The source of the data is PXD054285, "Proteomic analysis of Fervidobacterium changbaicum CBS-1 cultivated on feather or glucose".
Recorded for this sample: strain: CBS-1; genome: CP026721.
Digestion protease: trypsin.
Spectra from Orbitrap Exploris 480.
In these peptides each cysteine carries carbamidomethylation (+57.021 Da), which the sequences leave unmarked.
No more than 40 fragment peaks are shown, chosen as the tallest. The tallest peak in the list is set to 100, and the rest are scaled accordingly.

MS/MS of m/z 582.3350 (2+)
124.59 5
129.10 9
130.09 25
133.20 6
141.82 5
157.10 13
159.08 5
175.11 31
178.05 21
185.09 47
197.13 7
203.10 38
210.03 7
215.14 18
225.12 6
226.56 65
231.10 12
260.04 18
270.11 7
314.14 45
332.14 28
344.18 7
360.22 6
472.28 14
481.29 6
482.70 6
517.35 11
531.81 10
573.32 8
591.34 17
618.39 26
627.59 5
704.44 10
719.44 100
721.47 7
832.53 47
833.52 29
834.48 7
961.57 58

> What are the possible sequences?
TTEITTTLRK
Probability: 99%

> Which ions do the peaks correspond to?
719.44 is y6, 961.57 is y8, 185.09 is b2-H2O, 832.53 is y7, 314.14 is b3-H2O, 203.10 is b2, 175.11 is a2, 332.14 is b3, 618.39 is y5, 130.09 is y1-NH3, 215.14 is internal IT, 472.28 is y8-H2O^2, 231.10 is internal TE, 517.35 is y4, 531.81 is y9^2, 129.10 is y1-H2O, 573.32 is precursor-H2O^2, 197.13 is internal IT-H2O, 344.18 is internal TEI, 481.29 is y8^2, 360.22 is y6^2

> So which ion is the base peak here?
m/z 719.44, ion y6, the last 6 residues (TTTLRK), charge 1+.

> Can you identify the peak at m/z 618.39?
The ion y5 gives the peak at m/z 618.39; it corresponds to the last 5 residues (TTLRK), charge 1+.

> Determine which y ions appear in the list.
y4, y5, y6, y7, y8 and y9.

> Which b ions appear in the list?
b2 and b3.